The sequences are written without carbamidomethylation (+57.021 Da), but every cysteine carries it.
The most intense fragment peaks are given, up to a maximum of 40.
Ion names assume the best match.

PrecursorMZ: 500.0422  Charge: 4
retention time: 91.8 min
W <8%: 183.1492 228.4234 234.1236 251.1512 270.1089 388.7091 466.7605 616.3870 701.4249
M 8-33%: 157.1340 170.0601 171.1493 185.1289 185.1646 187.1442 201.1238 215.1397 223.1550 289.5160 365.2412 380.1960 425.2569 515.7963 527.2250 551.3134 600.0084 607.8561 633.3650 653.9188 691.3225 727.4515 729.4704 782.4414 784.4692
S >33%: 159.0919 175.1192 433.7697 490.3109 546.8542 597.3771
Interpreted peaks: 175.12: y1 +R; 616.39: y5; 729.47: y6 +L; 365.24: y6++; 433.77: y7++ +H; 289.52: y7+++; 490.31: y8++ +I; 546.85: y9++ +L; 597.38: y10++ +T; 653.92: y11++ +L; 727.45: y12++ +F; 784.47: y13++ +N; 691.32: b5; 425.26: y7-NH3++; 527.23: b4-NH3; 157.13: internal LA-CO; 185.13: internal LA; 187.14: internal LT-CO; 215.14: internal LT; 223.16: internal IH-CO; 251.15: internal IH; 159.09: immonium W
Plausible peptides:
- WDKNFLTLIHLTLARR, 99%
Mass error: +1.3 ppm | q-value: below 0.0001 | Source protein: FAD-binding FR-type domain-containing protein (MXAN_5336, Q1D1I7) | Location: 537-552 | Taxon: Myxococcus xanthus | Neutral mass: 1996.140 Da | Order not shown by the fragments: W1-K3, T12-R15

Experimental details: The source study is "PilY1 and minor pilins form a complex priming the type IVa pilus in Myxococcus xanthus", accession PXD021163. Sample origin: Myxococcus xanthus DK 1622. Sample details: strain: DK1622 derivative. The protease used was trypsin. The mass spectrometer used for acquisition was Q Exactive.